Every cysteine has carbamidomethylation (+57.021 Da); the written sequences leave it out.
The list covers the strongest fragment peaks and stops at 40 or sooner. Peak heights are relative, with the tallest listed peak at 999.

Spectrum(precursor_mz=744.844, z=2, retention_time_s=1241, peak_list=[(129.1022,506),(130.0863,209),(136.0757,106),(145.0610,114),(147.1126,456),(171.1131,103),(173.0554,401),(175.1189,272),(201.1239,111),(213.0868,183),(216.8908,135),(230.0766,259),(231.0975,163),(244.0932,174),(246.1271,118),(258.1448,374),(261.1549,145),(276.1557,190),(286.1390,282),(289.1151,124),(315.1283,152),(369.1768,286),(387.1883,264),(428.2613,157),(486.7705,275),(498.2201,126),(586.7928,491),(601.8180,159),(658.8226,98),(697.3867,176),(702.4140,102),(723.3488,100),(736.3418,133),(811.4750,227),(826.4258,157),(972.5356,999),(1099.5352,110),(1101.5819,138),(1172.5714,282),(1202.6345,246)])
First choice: [+43.0058]-EGSPDEEAEKLNK [fairly high]
Modifications: carbamylation on the N-terminus
Chemical formula: C60H97N17O27
Cleavages seen: 6 of 12
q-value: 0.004
Residues whose order the peaks leave open: P4-E7, A8-L11
Interpreted peaks:
- y1-H2O+, 129.10
- y1-NH3+, 130.09
- a1+, 145.06
- y1+, 147.11
- b1+, 173.06
- b2+, 230.08
- y2+, 261.15
- a3+, 289.12
- y10++, 586.79
- y12++, 658.82
- y6+, 702.41
- y10+, 1172.57

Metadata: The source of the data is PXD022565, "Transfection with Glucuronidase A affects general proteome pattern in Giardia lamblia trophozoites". The material is from Giardia duodenalis assemblage B. Conditions of this sample: strain: WBC6; material: trophozoites; genotype: wild type (untransfected); medium: modified TYI-S-33. For digestion, trypsin was used. Fragmentation was carried out by HCD, with Q Exactive HF as the instrument.